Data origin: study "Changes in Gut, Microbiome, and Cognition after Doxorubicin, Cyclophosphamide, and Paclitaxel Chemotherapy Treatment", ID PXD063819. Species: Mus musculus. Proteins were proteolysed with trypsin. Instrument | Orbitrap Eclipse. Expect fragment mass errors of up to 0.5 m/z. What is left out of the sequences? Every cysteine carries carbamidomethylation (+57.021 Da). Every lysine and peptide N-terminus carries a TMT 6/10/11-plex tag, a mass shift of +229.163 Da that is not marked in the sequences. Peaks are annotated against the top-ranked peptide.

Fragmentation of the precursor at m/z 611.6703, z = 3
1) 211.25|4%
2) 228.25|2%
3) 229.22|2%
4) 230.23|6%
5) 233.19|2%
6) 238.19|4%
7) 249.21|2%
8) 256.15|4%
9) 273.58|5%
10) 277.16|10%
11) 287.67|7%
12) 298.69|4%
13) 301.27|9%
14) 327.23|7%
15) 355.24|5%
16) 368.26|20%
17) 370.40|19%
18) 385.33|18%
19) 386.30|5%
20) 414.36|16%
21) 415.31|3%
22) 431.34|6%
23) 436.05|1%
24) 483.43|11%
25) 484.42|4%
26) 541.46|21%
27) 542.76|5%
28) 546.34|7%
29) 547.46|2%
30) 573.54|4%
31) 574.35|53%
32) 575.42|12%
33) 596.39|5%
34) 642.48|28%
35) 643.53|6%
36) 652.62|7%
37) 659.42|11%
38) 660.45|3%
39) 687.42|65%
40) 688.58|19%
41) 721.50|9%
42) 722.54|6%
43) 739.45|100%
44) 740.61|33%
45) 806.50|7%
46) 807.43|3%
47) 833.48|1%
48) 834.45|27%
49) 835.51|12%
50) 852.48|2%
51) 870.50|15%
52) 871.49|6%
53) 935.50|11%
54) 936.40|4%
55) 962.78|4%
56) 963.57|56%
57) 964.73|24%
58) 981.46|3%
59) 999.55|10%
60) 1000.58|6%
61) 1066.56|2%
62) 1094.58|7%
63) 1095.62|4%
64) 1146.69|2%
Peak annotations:
- b1, 301.27
- y3-NH3, 368.26
- y7++, 370.40
- y3, 385.33
- b2, 414.36
- b2 M+1, 415.31
- y5, 541.46
- a3, 546.34
- b3, 574.35
- b3 M+1, 575.42
- b8++, 596.39
- y6, 642.48
- y6 M+1, 643.53
- a4, 659.42
- b4, 687.42
- b4 M+1, 688.58
- y7-H2O, 721.50
- y7, 739.45
- y7 M+1, 740.61
- a5, 806.50
- b5, 834.45
- b5 M+1, 835.51
- y8, 870.50
- y8 M+1, 871.49
- a6, 935.50
- b6, 963.57
- b6 M+1, 964.73
- y9, 999.55
- y9 M+1, 1000.58
- b7, 1094.58
- b7 M+1, 1095.62
- y10, 1146.69
Sequences that fit:
  ALCLFEMPTGVPLR | near certain
Modifications: only the fixed ones
Formula: C80[13C]4H138N19[15N]O21S2
Calculated monoisotopic mass: 1831.9891 Da
Intensity explained: 83%
Backbone bonds with an ion: 10 of 13
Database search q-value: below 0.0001
Protein: Diamine oxidase [copper-containing] (Aoc1, Q8JZQ5)
Observed mass: 1831.989 Da
Residues whose order the peaks leave open: G10-V11, P12-R14